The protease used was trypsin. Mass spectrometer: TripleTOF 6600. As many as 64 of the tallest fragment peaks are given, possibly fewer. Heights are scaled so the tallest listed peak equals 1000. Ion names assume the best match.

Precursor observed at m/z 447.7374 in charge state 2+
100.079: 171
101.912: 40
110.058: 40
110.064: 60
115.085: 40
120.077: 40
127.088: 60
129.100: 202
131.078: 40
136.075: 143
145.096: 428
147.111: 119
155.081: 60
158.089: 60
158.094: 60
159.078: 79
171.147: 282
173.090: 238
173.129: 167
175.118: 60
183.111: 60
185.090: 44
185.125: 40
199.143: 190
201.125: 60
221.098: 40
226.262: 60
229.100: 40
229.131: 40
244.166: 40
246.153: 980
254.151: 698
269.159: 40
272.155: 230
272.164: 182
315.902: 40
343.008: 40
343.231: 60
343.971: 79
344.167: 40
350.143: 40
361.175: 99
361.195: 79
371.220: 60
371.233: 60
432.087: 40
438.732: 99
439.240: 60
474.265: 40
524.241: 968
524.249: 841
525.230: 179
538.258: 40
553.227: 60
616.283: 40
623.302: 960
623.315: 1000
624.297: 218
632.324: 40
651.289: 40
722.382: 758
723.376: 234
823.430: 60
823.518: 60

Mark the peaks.
Y immonium = 136.075, a2 = 145.096, b2-H2O = 155.081, y1-NH3 = 158.094, internal-VV-CO = 171.147, b2 = 173.090, internal-TV-CO = 173.129, y1 = 175.118, internal-TV-H2O = 183.111, internal-VV = 199.143, internal-TV = 201.125, y2-NH3 = 229.131, a3 = 244.166, y2 = 246.153, b3-H2O = 254.151, b3 = 272.164, a4 = 343.231, y3-NH3 = 344.167, y3 = 361.175, b4 = 371.233, p-H2O(2+) = 438.732, p-NH3(2+) = 439.240, y4 = 524.249, y5 = 623.315, y6 = 722.382, y6+i = 723.376, y7 = 823.430

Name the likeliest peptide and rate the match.
ATVVYDAR
Conf.: 0.99
Other candidates: none